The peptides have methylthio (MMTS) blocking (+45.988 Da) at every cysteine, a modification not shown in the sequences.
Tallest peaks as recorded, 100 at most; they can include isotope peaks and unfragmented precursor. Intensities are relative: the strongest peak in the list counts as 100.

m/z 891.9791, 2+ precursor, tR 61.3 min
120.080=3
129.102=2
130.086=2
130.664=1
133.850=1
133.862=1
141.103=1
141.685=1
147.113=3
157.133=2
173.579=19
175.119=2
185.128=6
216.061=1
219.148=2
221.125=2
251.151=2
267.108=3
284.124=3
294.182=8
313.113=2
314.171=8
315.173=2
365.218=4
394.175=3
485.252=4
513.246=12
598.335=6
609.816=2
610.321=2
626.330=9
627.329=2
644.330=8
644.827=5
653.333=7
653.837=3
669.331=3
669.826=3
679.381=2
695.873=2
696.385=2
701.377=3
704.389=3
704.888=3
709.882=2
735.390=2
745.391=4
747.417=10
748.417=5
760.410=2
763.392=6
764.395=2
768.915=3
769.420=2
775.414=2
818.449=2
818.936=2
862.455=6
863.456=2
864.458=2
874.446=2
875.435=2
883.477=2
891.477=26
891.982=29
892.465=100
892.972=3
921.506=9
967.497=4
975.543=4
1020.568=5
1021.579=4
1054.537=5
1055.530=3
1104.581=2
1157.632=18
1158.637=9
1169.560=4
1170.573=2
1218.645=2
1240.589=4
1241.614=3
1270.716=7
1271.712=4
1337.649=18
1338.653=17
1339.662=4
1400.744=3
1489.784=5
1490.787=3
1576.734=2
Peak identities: 891.982 (parent²⁺) | 1157.632 (y10) | 513.246 (b4) | 626.330 (b5) | 921.506 (y8) | 1158.637 (y10 13C) | 644.330 (b11-H2O²⁺) | 294.182 (y2) | 653.333 (b11²⁺) | 1270.716 (y11) | 185.128 (int. LA) | 862.455 (b7) | 598.335 (a5) | 763.392 (b6) | 644.827 (b11-H2O²⁺ 13C) | 1020.568 (y9) | 1489.784 (b13) | 1021.579 (y9 13C) | 485.252 (a4) | 975.543 (b8) | 365.218 (y3) | 1271.712 (y11 13C) | 745.391 (b13²⁺) | 120.080 (imm F) | 1490.787 (b13 13C) | 768.915 (y13²⁺) | 147.113 (y1) | 267.108 (int. EH) | 704.389 (y12²⁺) | 653.837 (b11²⁺ 13C) | 704.888 (y12²⁺ 13C) | 1400.744 (b12-H2O) | 709.882 (b12²⁺) | 769.420 (y13²⁺ 13C) | 219.148 (a2) | 764.395 (b6 13C) | 627.329 (b5 13C) | 609.816 (b10²⁺) | 129.102 (y1-H2O) | 883.477 (parent-NH3²⁺) | 1218.645 (b10) | 760.410 (y13-NH3²⁺) | 130.086 (y1-NH3) | 679.381 (y6) | 251.151 (int. HI) | 695.873 (y12-NH3²⁺) | 735.390 (a6) | 818.449 (y14²⁺) | 157.133 (int. LA-CO) | 863.456 (b7 13C) | 818.936 (b14²⁺) | 1104.581 (b9) | 610.321 (b10²⁺ 13C)
Best hit: FVEHIHVLENSLAFK
Reliability: very high, 99%
Lower-ranked matches: none in contention
Modifications: none
Chemical formula: C84H127N21O22
Explained intensity: 48%
Bonds covered: 14 of 14
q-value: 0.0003
Source protein: Major urinary protein 4 (Mup4, P11590)
Protein positions: 57-71
Organism: Mus musculus
Measured neutral mass: 1781.944 Da
Specificity: one end was not made by the enzyme
Residues the ladder does not order: none

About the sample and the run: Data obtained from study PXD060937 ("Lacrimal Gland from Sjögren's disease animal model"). Organism(s): Mus musculus. Cleavage enzyme: trypsin. Spectra from Orbitrap Fusion ETD, fragmentation method HCD.